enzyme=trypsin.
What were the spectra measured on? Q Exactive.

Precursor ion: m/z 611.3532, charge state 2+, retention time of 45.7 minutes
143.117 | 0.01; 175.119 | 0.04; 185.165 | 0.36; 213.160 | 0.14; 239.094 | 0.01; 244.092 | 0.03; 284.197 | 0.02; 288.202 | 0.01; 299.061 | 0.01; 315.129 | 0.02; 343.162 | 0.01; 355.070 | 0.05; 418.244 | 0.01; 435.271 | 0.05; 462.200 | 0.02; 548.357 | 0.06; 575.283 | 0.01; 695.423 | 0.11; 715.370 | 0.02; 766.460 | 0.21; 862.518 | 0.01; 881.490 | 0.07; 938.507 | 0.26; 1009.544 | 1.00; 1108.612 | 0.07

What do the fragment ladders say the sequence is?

The precursor ion at m/z 611.3532 carries charge 2+, so its neutral mass is 1220.692 Da.

y series, reading in from the C-terminus, initial value water plus a proton (19.018):
y1 175.119: +156.101 = R
y2 288.202: +113.083 = L/I
y3 435.271: +147.069 = F
y4 548.357: +113.086 = L/I
y5 695.423: +147.066 = F
y6 766.460: +71.037 = A
y7 881.490: +115.030 = D
y8 938.507: +57.017 = G
y9 1009.544: +71.037 = A
y10 1108.612: +99.068 = V
End of the y ladder to MH+: 113.09 = L/I

b series, read from the N-terminus, beginning at a proton (1.007):
b2 213.160: +212.153 = a gap consistent with L/I + V
b3 284.197: +71.037 = A

Spectrum assigned to LVAGDAFIFLR (calc. 1220.692 Da). The mass differences alone cannot distinguish L from I.

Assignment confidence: 99%
Matched peaks:
mz,ion
175.12,y1
185.17,a2
213.16,b2
244.09,internal AGD
284.20,b3
288.20,y2
315.13,internal AGDA
343.16,internal VAGD
418.24,y3-NH3
435.27,y3
548.36,y4
695.42,y5
766.46,y6
881.49,y7
938.51,y8
1009.54,y9
1108.61,y10